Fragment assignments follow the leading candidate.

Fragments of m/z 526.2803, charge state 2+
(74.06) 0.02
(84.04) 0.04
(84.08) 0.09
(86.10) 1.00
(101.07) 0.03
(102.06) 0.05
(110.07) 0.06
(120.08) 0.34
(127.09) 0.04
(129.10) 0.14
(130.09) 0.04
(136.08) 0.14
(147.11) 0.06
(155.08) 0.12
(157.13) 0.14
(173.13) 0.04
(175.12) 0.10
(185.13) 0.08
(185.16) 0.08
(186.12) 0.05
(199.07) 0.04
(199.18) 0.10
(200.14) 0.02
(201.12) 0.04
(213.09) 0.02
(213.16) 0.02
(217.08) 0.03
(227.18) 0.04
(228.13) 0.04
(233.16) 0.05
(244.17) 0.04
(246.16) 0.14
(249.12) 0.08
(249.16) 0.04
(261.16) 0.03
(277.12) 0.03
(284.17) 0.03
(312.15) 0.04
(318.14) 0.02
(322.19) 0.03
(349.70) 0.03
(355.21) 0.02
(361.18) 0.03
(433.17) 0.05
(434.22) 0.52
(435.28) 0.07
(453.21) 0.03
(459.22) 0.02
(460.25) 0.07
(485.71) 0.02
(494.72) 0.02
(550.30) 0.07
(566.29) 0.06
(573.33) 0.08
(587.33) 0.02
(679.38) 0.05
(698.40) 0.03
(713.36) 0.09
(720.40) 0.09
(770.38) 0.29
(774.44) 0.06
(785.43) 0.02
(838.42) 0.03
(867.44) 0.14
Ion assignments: 175.12 y_1, 322.19 y_2, 435.28 y_3, 550.30 y_4, 713.36 y_5, 770.38 y_6, 867.44 y_7, 434.22 y_7(2+), 185.13 b_2, 157.13 a_2, 127.09 int. PG-CO, 155.08 int. PG, 233.16 int. IF-CO, 261.16 int. IF, 318.14 int. PGY, 433.17 int. PGYD, 86.10 imm L/I, 120.08 imm F, 136.08 imm Y
Possible sequences:
* LAPGYDIFR (confidence 0.99)
Calculated monoisotopic mass: 1050.5498 Da
Precursor mass error: -3.6 ppm
Explained intensity: 61%
Bonds covered: 7 of 8
Observed mass: 1050.546 Da
Likely interfering peptide: SHDLLLISPFVAHK (3+), giving 147.11 y_1, 284.17 y_2, 355.21 y_3, 453.21 b_4, 566.29 b_5, 679.38 b_6, 698.40 y_6, 785.43 y_7

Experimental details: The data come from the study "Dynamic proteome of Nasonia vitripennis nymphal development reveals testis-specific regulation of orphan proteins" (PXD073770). Sample: Nasonia vitripennis. The digest was prepared with trypsin. Data acquired on Q Exactive HF.